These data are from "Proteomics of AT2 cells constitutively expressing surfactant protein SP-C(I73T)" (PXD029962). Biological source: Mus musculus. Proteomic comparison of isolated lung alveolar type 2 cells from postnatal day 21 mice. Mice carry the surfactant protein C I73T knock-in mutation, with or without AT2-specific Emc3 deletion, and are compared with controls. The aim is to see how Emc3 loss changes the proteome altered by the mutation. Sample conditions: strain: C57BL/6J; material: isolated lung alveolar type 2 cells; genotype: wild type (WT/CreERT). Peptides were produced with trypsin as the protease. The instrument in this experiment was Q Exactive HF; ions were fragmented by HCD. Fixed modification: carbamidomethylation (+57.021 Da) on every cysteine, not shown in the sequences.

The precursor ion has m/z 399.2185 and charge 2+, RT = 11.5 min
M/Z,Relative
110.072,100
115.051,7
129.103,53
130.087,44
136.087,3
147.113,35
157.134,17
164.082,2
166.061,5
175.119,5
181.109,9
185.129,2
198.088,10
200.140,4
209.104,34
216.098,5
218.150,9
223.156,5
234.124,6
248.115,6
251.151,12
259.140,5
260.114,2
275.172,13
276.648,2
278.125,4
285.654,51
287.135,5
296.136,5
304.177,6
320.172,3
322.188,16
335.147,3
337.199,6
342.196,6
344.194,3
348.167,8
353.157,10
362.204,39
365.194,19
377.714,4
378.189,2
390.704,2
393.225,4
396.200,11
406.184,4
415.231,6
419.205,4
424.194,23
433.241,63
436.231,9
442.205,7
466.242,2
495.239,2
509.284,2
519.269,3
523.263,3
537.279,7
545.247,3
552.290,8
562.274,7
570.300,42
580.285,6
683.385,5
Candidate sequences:
  QVHASGAK [likely]
Neutral mass: 796.422 Da
Peak labels: 110.072 = imm(H), 129.103 = y1-H2O, 130.087 = y1-NH3, 147.113 = y1, 181.109 = internal HA-CO, 198.088 = internal ASG-H2O, 200.140 = a2, 209.104 = internal HA, 216.098 = internal ASG, 218.150 = y2, 275.172 = y3, 276.648 = y6-H2O++, 278.125 = internal HAS-H2O, 285.654 = y6++, 287.135 = internal ASGA, 296.136 = internal HAS, 337.199 = a3, 344.194 = y4-H2O, 348.167 = b3-NH3, 353.157 = internal HASG, 362.204 = y4, 365.194 = b3, 390.704 = precursor-NH3++, 415.231 = y5-H2O, 419.205 = b4-NH3, 433.241 = y5, 436.231 = b4, 523.263 = b5, 552.290 = y6-H2O, 562.274 = b6-H2O, 570.300 = y6, 580.285 = b6